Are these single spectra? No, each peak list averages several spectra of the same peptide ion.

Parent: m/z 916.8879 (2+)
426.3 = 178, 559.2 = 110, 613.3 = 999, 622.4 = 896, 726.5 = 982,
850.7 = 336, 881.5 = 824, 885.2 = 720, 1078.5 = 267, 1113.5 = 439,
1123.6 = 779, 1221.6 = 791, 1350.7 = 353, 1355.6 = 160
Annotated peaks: y6 = 622.4, y11 = 1221.6, y12 = 1350.7, b12 = 1355.6, b6-H3PO4 = 613.3, b7-H3PO4 = 726.5, b10-H3PO4 = 1113.5
Possible identities:
* S(ph)VSEEVLEEEGSTTEK (likely, 80%)
* SVS(ph)EEVLEEEGSTTEK (unlikely, 10%)
The site of the modification is ambiguous.

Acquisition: The sample derives from Plasmodium falciparum. Acquired with CID fragmentation. Fragment masses are of low resolution, good to about 0.5 m/z.